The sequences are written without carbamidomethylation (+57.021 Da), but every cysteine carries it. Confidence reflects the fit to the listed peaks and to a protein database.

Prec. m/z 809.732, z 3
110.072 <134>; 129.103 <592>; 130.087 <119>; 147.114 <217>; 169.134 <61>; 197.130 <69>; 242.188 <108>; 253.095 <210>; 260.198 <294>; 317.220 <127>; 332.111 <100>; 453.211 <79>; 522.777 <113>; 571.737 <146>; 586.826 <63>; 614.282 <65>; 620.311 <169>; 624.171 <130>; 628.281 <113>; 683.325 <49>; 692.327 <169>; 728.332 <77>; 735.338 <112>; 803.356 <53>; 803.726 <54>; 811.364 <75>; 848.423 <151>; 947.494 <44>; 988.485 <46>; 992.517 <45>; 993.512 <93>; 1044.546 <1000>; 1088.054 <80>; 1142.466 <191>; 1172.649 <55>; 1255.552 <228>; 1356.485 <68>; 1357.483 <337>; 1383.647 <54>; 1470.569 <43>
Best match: HDSIKDDSEDLKPVIDGMDGIK, probability 99%
Mods: none | Theoretical neutral mass: 2426.1635 Da | Share of listed intensity explained: 84% | From protein: Protein kinase C zeta type (PRKCZ, Q05513) | Taxon: Homo sapiens | Neutral mass: 2426.174 Da | Order not fixed by the main ion series: H1-D2, S3-I4, K5-D7, S8-D10, G17-D19
Annotated peaks: 110.072 Imm-H, 129.103 y1-H2O, 130.087 y1-NH3, 147.114 y1, 169.134 int. PV-CO, 197.130 int. PV, 242.188 y2-H2O, 253.095 b2, 260.198 y2, 317.220 y3, 332.111 int. DSE, 453.211 b4, 522.777 y10++, 571.737 b10++, 586.826 y11++, 620.311 y6, 628.281 b11++, 683.325 b12-H2O++, 692.327 b12++, 735.338 y7, 803.726 precursor-H2O+++, 811.364 b7, 848.423 y8, 947.494 y9, 1044.546 y10, 1088.054 y20++, 1142.466 b10, 1172.649 y11, 1255.552 b11, 1383.647 b12

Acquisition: Sample species: Homo sapiens. Proteolytic enzyme: trypsin. Fragment ions were generated by HCD.